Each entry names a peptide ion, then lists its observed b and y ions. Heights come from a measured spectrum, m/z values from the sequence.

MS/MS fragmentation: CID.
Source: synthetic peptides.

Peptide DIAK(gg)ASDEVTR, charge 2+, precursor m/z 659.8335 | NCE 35
(229.118, 5%) b2
(276.167, 9%) y2
(300.155, 6%) b3
(375.235, 7%) y3
(472.720, 2%) b8^2
(504.278, 14%) y4
(510.259, 35%) y8^2
(542.293, 28%) b4
(545.778, 94%) y9^2
(602.320, 36%) y10^2
(613.330, 15%) b5
(619.305, 11%) y5
(700.362, 3%) b6
(706.337, 47%) y6
(777.374, 100%) y7
(815.389, 8%) b7
(944.432, 3%) b8
(1019.512, 11%) y8
(1043.500, 8%) b9
(1090.549, 9%) y9
(1144.548, 5%) b10

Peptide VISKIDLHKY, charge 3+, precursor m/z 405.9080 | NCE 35
(182.081, 6%) y1
(224.121, 6%) y3^2
(280.663, 100%) y4^2
(310.176, 6%) y2
(447.235, 9%) y3
(458.766, 12%) y7^2
(502.282, 27%) y8^2
(517.821, 9%) b9^2
(560.319, 3%) y4
(656.398, 33%) b6
(788.430, 9%) y6

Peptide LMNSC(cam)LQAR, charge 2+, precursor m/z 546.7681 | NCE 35
(175.119, 3%) y1
(244.153, 2%) y4^2
(245.132, 20%) b2
(246.156, 15%) y2
(359.175, 8%) b3
(367.684, 1%) y6^2
(374.215, 17%) y3
(424.706, 23%) y7^2
(446.207, 5%) b4
(487.299, 19%) y4
(490.226, 16%) y8^2
(606.237, 6%) b5
(647.329, 18%) y5
(719.321, 5%) b6
(734.361, 26%) y6
(847.380, 9%) b7
(848.404, 100%) y7
(918.417, 4%) b8
(979.445, 3%) y8

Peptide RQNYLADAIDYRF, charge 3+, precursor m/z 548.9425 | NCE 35
(166.086, 5%) y1
(281.640, 1%) b4^2
(300.642, 1%) y4^2
(322.187, 3%) y2
(338.182, 6%) b5^2
(357.184, 7%) y5^2
(373.701, 8%) b6^2
(392.703, 2%) y6^2
(431.214, 9%) b7^2
(450.217, 6%) y7^2
(466.733, 60%) b8^2
(485.251, 19%) y3
(523.275, 46%) b9^2
(562.273, 4%) b4
(580.788, 19%) b10^2
(600.278, 54%) y4
(623.809, 1%) y10^2
(662.320, 5%) b11^2
(675.357, 9%) b5
(713.362, 24%) y5
(740.371, 100%) b12^2
(746.394, 5%) b6
(784.399, 3%) y6
(861.421, 5%) b7
(899.426, 4%) y7
(932.458, 15%) b8
(970.463, 2%) y8

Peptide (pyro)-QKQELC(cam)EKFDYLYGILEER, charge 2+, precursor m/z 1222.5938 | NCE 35
(368.193, 1%) b3
(433.204, 4%) y3
(497.235, 3%) b4
(546.288, 17%) y4
(610.320, 6%) b5
(659.372, 4%) y5
(716.394, 34%) y6
(726.827, 1%) b11^2
(770.350, 6%) b6
(773.401, 2%) y12^2
(864.901, 1%) b13^2
(879.457, 45%) y7
(899.393, 10%) b7
(917.938, 2%) y14^2
(974.480, 8%) y15^2
(992.541, 31%) y8
(1027.488, 20%) b8
(1039.001, 3%) y16^2
(1103.030, 6%) y17^2
(1155.604, 100%) y9
(1174.556, 13%) b9
(1270.631, 48%) y10
(1289.583, 48%) b10
(1417.700, 67%) y11
(1452.646, 11%) b11
(1545.795, 33%) y12
(1565.730, 17%) b12
(1674.837, 18%) y13
(1728.794, 15%) b13
(1785.815, 3%) b14
(1834.868, 19%) y14
(1898.899, 10%) b15
(1947.952, 7%) y15

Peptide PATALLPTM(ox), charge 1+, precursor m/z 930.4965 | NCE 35
(270.145, 2%) b3
(341.182, 5%) b4
(364.154, 31%) y3
(454.266, 28%) b5
(477.238, 18%) y4
(567.350, 100%) b6
(590.322, 3%) y5
(661.359, 2%) y6
(664.403, 4%) b7
(762.407, 2%) y7
(765.451, 11%) b8

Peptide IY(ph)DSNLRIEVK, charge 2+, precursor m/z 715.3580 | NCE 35
(246.181, 23%) y2
(357.121, 40%) b2
(375.224, 6%) y3
(472.148, 47%) b3
(479.788, 10%) y8^2
(488.308, 17%) y4
(528.250, 6%) b8^2
(537.301, 14%) y9^2
(559.180, 20%) b4
(592.771, 28%) b9^2
(642.305, 10%) b10^2
(644.409, 26%) y5
(658.816, 31%) y10^2
(673.223, 8%) b5
(757.493, 15%) y6
(786.307, 7%) b6
(871.536, 22%) y7
(942.408, 25%) b7
(958.568, 51%) y8
(1055.492, 29%) b8
(1073.595, 26%) y9
(1184.535, 100%) b9
(1283.603, 42%) b10
(1316.625, 2%) y10